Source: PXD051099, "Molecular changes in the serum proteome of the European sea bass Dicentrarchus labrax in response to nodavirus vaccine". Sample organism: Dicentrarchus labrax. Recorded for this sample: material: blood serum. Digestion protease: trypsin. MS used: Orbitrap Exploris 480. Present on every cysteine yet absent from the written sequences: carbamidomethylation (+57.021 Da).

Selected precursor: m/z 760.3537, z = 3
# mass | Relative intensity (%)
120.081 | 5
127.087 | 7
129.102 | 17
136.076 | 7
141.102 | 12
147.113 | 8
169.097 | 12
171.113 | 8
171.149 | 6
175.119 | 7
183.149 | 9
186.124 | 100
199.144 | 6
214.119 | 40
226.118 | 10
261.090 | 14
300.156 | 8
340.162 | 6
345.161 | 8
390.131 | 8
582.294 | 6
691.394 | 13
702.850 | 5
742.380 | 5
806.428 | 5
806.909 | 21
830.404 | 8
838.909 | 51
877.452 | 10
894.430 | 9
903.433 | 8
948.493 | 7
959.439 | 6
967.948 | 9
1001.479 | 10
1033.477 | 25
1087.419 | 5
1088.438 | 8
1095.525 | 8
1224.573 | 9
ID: NVMEEPQNLEM[Oxidation]AADGRVTMK
Assignment confidence: 0.99
Modified residues: oxidation on M11
Chemical formula: C92H155N27O34S3
Calculated mass: 2278.0392 Da
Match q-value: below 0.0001
Protein: Biotinidase (A0A8C4ELY3)
Protein's organism: Dicentrarchus labrax
Order not fixed by the main ion series: N1-V2, P6-L9, G15-M19
Marked peaks:
129.102: y1-H2O
147.113: y1
186.124: a2
214.119: b2
226.118: internal PQ
261.090: internal ME
340.162: internal PQN
345.161: b3
390.131: internal MEE
691.394: y6
806.428: y7
806.909: y15-CH4SO²⁺
830.404: y15-NH3²⁺
838.909: y15²⁺
877.452: y8
894.430: y16-H2O²⁺
903.433: y16²⁺
948.493: y9
959.439: y17-NH3²⁺
967.948: y17²⁺
1001.479: y18-CH4SO²⁺
1033.477: y18²⁺
1095.525: y10
1224.573: y11